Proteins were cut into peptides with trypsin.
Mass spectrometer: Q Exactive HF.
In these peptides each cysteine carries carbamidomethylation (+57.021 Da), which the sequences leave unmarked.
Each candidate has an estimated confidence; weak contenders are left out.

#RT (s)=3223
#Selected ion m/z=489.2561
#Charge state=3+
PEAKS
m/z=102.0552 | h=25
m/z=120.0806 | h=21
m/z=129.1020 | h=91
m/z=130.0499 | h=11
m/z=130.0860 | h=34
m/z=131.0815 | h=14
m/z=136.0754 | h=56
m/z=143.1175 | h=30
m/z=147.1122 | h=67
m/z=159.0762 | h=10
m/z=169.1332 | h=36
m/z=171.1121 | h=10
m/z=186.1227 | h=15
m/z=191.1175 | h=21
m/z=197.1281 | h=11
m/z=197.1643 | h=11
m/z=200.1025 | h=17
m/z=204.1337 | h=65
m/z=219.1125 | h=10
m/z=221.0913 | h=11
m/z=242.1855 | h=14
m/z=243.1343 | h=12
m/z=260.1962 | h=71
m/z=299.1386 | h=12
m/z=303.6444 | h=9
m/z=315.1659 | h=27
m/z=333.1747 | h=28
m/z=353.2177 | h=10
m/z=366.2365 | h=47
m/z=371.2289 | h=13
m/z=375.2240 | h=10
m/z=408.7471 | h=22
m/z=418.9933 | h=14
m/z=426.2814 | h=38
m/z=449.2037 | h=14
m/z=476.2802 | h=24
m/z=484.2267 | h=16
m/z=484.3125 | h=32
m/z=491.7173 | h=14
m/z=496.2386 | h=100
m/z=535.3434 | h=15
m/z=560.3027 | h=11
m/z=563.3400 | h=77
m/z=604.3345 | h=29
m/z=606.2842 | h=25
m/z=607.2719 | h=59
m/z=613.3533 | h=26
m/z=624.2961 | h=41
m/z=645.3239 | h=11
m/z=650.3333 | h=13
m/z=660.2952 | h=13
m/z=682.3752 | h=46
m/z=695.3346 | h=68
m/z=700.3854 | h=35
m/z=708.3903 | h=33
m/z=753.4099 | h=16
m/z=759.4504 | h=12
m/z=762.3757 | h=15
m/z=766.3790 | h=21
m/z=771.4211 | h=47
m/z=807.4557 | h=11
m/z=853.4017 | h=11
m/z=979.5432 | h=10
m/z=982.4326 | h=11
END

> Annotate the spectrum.
  102.0552 immonium E
  129.1020 y1-H2O
  130.0860 y1-NH3
  131.0815 int(SA-CO)
  136.0754 immonium Y
  147.1122 y1
  159.0762 int(SA)
  186.1227 y2-H2O
  200.1025 int(AQ)
  204.1337 y2
  242.1855 b2
  243.1343 int(LE)
  303.6444 y5-H2O²⁺
  315.1659 y3-H2O
  333.1747 y3
  353.2177 b3-H2O
  371.2289 b3
  484.3125 b4
  496.2386 y4
  606.2842 y5-H2O
  607.2719 y5-NH3
  613.3533 b5
  624.2961 y5
  682.3752 b6-H2O
  695.3346 y6
  700.3854 b6
  753.4099 b7-H2O
  771.4211 b7
  853.4017 y8

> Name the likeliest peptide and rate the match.
KLELESAAQYEGK
Confidence in the match: confident
Not ruled out: none close
Apparently also in the isolation window: GIVRHPVGYIDLK (3+), giving b2 171.1121, y2 260.1962, y3 375.2240, b4 426.2814, b5 563.3400, y6 708.3903, y7 807.4557, b9 979.5432